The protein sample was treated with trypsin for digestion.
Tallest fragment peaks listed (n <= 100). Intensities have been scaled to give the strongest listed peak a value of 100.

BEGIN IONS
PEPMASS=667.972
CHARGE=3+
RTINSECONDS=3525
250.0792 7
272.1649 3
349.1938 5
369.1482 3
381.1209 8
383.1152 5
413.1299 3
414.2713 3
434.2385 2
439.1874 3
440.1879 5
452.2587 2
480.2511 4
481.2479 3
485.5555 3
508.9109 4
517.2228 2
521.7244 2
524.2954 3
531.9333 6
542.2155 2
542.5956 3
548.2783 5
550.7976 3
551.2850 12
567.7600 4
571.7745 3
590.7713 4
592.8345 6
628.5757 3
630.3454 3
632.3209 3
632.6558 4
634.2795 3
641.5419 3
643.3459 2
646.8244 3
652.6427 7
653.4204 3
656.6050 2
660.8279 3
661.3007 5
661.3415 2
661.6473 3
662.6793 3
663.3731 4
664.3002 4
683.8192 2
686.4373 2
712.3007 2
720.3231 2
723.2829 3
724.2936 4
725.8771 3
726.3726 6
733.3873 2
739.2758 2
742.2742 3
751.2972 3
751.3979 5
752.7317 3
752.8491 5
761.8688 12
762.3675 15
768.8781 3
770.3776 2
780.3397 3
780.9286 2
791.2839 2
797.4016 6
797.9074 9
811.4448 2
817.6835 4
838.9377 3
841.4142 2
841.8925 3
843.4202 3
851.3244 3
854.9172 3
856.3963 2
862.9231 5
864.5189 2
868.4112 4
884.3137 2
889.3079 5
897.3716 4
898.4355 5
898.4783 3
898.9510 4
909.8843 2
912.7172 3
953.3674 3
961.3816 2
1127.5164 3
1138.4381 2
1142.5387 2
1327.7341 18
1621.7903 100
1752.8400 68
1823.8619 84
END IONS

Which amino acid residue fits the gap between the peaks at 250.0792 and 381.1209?
Observed 131.0417, residue mass 131.0405, matched to methionine (M).

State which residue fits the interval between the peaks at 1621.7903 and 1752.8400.
The two peaks differ by 131.0497; this matches methionine (M), residue mass 131.0405.

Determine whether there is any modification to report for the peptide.
Yes. On the peptide: carbamidomethylation on C19.

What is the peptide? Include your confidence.
  ALASHALSIFGDHSDVMAC(cam) | 85%
  something else | 15%

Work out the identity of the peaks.
250.0792  y2
381.1209  y3
439.1874  int(HSDV)
452.2587  a5
480.2511  b5
551.2850  b6
660.8279  b13++
733.3873  b8-H2O
751.3979  b8
752.8491  b15-H2O++
761.8688  b15++
762.3675  b15++ M+1
1138.4381  y10
1621.7903  b16
1752.8400  b17
1823.8619  b18

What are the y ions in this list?
y2, y3 and y10.

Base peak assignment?
The m/z 1621.7903 peak is b16, meaning the first 16 residues (ALASHALSIFGDHSDV), charge 1+.

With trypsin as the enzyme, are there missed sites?
No missed sites.

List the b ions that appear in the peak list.
b5, b6, b8, b13, b15, b16, b17 and b18.